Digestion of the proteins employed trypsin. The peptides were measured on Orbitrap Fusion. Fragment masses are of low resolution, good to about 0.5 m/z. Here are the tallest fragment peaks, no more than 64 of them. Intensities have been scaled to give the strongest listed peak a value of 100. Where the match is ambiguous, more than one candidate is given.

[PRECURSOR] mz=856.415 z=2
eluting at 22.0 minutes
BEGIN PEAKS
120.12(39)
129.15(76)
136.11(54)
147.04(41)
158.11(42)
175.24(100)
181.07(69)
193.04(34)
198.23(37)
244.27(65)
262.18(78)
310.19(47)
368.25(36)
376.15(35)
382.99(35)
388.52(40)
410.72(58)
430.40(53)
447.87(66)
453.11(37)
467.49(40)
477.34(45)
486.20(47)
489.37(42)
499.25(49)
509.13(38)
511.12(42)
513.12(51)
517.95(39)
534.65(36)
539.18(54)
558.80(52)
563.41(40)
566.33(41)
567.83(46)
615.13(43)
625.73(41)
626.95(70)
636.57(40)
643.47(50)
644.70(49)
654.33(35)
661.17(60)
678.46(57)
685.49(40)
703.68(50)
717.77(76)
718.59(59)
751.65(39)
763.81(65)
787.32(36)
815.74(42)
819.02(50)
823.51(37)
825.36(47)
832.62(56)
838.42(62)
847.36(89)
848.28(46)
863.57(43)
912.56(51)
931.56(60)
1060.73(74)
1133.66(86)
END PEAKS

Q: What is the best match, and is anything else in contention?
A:
1. NM[+15.9949]NYLEVNDNTIKK [90%]

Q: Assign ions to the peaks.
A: {"136.11": "imm(Y)", "147.04": "y1+", "262.18": "b2+", "376.15": "b3+", "388.52": "y3+", "489.37": "y4+", "539.18": "b4+", "832.62": "y7+", "847.36": "parent-H2O++", "931.56": "y8+", "1060.73": "y9+"}

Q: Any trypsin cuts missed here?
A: No cut occurred after K13, so the count is 1.

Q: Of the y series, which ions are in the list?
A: y1, y3, y4, y7, y8 and y9.

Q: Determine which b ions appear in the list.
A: b2, b3 and b4.

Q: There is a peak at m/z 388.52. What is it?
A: The signal at m/z 388.52 corresponds to y3+, namely the last 3 residues (IKK), charge 1+.